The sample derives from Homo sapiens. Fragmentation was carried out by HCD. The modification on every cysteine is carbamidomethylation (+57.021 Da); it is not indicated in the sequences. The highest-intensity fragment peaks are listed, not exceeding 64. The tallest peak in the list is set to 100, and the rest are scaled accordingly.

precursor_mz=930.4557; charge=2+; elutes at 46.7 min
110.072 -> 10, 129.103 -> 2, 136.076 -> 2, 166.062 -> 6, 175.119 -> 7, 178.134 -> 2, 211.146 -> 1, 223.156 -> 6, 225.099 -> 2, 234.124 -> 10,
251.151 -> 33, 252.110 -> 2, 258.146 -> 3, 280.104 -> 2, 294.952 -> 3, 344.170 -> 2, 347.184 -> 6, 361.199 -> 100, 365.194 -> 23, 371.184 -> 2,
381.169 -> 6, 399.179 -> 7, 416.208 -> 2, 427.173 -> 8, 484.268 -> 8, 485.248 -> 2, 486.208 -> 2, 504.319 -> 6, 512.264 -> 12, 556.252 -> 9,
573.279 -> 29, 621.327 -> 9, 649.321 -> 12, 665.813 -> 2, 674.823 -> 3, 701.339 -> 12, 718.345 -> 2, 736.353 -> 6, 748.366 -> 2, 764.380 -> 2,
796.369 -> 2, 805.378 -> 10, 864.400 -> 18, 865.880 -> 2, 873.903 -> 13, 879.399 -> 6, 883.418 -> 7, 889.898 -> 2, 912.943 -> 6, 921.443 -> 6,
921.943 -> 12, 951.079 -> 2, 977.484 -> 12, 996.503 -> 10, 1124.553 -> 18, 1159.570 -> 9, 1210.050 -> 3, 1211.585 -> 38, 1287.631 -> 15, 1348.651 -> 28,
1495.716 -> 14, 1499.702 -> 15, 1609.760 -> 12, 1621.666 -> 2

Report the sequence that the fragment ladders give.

The precursor appears at m/z 930.4557 with charge 2+; its neutral mass is 1858.897 Da.

y series, read from the C-terminus, beginning at water plus a proton (19.018):
y1 175.119: +156.101 = R
y2 361.199: +186.080 = W
y4 573.279: +212.080 = possibly D + P (order not shown)
y5 701.339: +128.060 = Q
y6 864.400: +163.061 = Y
y7 977.484: +113.084 = L/I
y8 1124.553: +147.069 = F
y9 1211.585: +87.032 = S
y10 1348.651: +137.066 = H
y11 1495.716: +147.065 = F
y12 1609.760: +114.044 = N
Interval from the last y ion to the full peptide (MH+): 250.14 = possibly H + L/I (order not shown)

In the b series, reading runs from the N-terminus and begins at a proton (1.007):
b2 251.151: +250.144 = possibly H + L/I (order not shown)
b3 365.194: +114.043 = N
b4 512.264: +147.070 = F
b5 649.321: +137.057 = H
b6 736.353: +87.032 = S
b7 883.418: +147.065 = F
b8 996.503: +113.085 = L/I
b9 1159.570: +163.067 = Y
b10 1287.631: +128.061 = Q
b12 1499.702: +212.071 = possibly D + P (order not shown)
Delta mass, final b ion to full peptide (MH+ minus water): 342.19 = possibly R + W (order not shown)

What the steps support is [250.144]NFHSFLYQ[212.071]WR; they leave the rest open. Read L as L or I.

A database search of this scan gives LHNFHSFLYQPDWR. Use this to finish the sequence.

250.144 = LH (calculated 250.143)
212.071 = PD (calculated 212.080)
Its calculated mass is 1858.890 Da, and the precursor gives 1858.897.

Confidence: 99%
Peak assignments:
- 110.07: imm(H)
- 136.08: imm(Y)
- 175.12: y1
- 223.16: a2
- 225.10: HS internal
- 251.15: b2
- 252.11: HN internal
- 344.17: y2-NH3
- 347.18: b3-H2O
- 361.20: y2
- 365.19: b3
- 399.18: HNF internal
- 484.27: a4
- 485.25: HSFL internal
- 486.21: NFHS internal
- 512.26: b4
- 556.25: y4-NH3
- 573.28: y4
- 621.33: a5
- 649.32: b5
- 665.81: y10-H2O++
- 674.82: y10++
- 701.34: y5
- 718.35: b6-H2O
- 736.35: b6
- 748.37: y11++
- 796.37: y12-H2O++
- 805.38: y12++
- 864.40: y6
- 873.90: y13++
- 883.42: b7
- 921.44: precursor-H2O++
- 921.94: precursor-NH3++
- 977.48: y7
- 996.50: b8
- 1124.55: y8
- 1159.57: b9
- 1211.59: y9
- 1287.63: b10
- 1348.65: y10
- 1495.72: y11
- 1499.70: b12
- 1609.76: y12